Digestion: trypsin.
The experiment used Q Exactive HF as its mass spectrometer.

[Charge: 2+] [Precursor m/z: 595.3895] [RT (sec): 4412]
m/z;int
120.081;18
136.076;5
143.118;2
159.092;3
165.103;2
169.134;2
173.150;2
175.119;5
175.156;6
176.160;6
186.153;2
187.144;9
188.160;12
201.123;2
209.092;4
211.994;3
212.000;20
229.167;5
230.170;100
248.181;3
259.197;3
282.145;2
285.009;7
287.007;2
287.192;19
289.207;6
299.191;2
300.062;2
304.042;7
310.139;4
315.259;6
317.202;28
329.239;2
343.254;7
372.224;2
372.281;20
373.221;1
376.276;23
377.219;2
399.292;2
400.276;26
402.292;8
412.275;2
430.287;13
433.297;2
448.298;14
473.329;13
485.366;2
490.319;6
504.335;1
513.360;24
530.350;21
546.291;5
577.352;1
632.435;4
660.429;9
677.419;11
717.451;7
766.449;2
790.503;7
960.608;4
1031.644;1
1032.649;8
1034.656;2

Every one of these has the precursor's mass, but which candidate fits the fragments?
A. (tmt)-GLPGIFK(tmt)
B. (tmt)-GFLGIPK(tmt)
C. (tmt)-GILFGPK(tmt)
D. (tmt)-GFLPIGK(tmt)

Choose C, (tmt)-GILFGPK(tmt). Count of matched b and y ions: 4 for A, 4 for B, 10 for C and 3 for D.

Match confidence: 0.99
Annotation:
mz,ion
120.081,imm F
230.170,intact tag
259.197,a1
287.192,b1
372.281,a2
376.276,y1
400.276,b2
473.329,y2
485.366,a3
513.360,b3
530.350,y3
632.435,a4
660.429,b4
677.419,y4
717.451,b5
790.503,y5